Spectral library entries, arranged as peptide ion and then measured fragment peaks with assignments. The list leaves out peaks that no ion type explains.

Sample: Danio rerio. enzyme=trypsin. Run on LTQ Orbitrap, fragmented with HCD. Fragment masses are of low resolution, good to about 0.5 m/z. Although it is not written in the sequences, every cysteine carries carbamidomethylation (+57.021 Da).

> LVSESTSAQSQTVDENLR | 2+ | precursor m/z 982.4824
- 1061.48,100 "y9+"
- 846.58,99 "y7+"
- 175.15,90 "y1+"
- 646.34,75 "y5+"
- 745.36,67 "y6+"
- 1189.59,60 "y10+"
- 1190.52,57 "y10+ isotope"
- 1347.60,55 "y12+"
- 973.37,41 "parent-H2O++"
- 1118.44,39 "b11+"
- 1062.46,35 "y9+ isotope"
- 531.36,31 "y4+"
- 1448.74,29 "y13+"
- 1260.67,23 "y11+"
- 385.17,22 "y3-NH3+"
- 213.15,21 "b2+"
- 1330.57,20 "y12-NH3+"
- 1535.66,16 "y14+"
- 1751.84,13 "y16+"
- 1331.53,12 "y12-NH3+ isotope"
Estimated confidence: 0.99

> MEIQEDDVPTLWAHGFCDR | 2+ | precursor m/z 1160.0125
- 1359.69,100 "y11+"
- 862.29,75 "y7+"
- 791.38,58 "y6+"
- 261.11,49 "b2+"
- 792.43,35 "y6+ isotope"
- 861.33,27 "b7+"
- 654.24,24 "y5+"
- 175.15,22 "y1+"
- 502.30,20 "b4+"
- 1048.52,19 "y8+"
- 728.40,17 "b6-H2O+"
- 474.29,17 "a4+"
- 374.17,15 "b3+"
- 973.92,13 "y16++"
- 572.32,13 "y9-H2O++"
- 1244.64,11 "y10-H2O+"
- 1253.60,11 "b11-H2O+"
- 1458.71,9 "y12+"
- 1573.74,6 "y13+"
- 1688.68,6 "y14+"
Estimated confidence: 0.99